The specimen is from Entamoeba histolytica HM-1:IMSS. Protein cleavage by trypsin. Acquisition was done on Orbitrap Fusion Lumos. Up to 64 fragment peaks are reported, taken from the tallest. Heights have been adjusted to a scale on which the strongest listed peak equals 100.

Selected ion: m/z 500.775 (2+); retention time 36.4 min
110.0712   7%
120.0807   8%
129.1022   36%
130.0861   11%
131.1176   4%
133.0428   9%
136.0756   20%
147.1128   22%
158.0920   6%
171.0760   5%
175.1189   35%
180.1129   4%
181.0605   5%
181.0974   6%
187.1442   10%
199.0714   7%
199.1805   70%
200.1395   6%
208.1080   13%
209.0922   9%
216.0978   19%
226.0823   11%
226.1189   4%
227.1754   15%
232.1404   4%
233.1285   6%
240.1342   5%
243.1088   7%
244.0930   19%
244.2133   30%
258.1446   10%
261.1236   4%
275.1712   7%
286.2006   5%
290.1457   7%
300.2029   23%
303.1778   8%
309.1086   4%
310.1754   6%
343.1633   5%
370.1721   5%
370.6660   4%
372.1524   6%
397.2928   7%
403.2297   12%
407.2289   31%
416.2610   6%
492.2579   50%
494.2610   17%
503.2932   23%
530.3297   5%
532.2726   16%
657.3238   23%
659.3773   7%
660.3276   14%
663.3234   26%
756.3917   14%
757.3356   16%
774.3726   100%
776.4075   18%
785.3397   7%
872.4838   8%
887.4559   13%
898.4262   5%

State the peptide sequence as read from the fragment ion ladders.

The precursor at m/z 500.775, charge 2+, has a neutral mass of 999.535 Da.

With water plus a proton (19.018) as the starting point, the y ladder from the C-terminus reads:
y1 175.1189: +156.1011 = R
y2 290.1457: +115.0268 = D
y3 403.2297: +113.0840 = L/I
y4 532.2726: +129.0429 = E
y5 660.3276: +128.0550 = Q
y6 774.3726: +114.0450 = N
y7 887.4559: +113.0833 = L/I
The last y ion falls 113.09 short of MH+, which corresponds to L/I

The match is the peptide LINQEIDR. Its calculated mass is 999.535 Da. These steps cannot tell L from I.

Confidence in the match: very strong
Assignments:
y1-NH3 158.0920
y1 175.1189
a2 199.1805
b2 227.1754
y2 290.1457
internal-NQE 372.1524
y3 403.2297
parent-NH3(2+) 492.2579
y4 532.2726
y5 660.3276
y6 774.3726
y7 887.4559
Apparently also in the isolation window: NEVYSPYK, 2+, precursor 500.24. Ions: y1 147.1128, b2 244.0930, y2 310.1754, b3 343.1633, y3 407.2289, y4 494.2610, y5 657.3238, y6 756.3917